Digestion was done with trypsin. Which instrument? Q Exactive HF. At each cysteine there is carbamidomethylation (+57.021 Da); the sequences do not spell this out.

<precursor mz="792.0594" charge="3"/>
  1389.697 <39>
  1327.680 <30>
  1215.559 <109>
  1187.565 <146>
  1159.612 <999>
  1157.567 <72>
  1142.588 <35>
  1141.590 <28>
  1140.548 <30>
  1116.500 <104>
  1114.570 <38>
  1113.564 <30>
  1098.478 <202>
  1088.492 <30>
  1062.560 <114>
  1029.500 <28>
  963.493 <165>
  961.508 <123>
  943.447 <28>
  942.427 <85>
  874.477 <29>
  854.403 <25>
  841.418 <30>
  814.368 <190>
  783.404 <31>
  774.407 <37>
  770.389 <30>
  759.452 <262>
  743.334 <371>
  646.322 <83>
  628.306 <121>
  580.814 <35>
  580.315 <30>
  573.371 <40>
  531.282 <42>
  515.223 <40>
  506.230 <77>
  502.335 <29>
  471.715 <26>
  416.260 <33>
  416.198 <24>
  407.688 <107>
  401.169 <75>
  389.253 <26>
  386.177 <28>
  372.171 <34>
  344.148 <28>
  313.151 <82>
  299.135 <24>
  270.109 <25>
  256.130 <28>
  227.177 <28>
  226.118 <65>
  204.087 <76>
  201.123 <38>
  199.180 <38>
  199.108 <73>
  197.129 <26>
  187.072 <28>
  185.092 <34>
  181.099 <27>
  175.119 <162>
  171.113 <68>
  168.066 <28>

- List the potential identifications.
  NRDELDAQSSVPTSDWALTIR (very high)

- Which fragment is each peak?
  - internal PT-CO, 171.113
- y1, 175.119
- internal PT-H2O, 181.099
- internal DA, 187.072
- internal VP, 197.129
- internal PT, 199.108
- b6²⁺, 372.171
- b3, 386.177
- y3, 389.253
- internal PTSD, 401.169
- b7²⁺, 407.688
- b8²⁺, 471.715
- y4, 502.335
- b9-H2O²⁺, 506.230
- b4, 515.223
- y5, 573.371
- y10²⁺, 580.315
- y10²⁺ 13C, 580.814
- b5, 628.306
- b6, 743.334
- y6, 759.452
- b7, 814.368
- y7, 874.477
- b8, 942.427
- y8, 961.508
- y9, 1062.560
- a10, 1088.492
- b10-H2O, 1098.478
- b10, 1116.500
- y10-H2O, 1141.590
- y10-NH3, 1142.588
- y10, 1159.612
- a11, 1187.565
- b11, 1215.559
- y12-H2O, 1327.680

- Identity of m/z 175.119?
  m/z 175.119, ion y1, the last residue (R), charge 1+.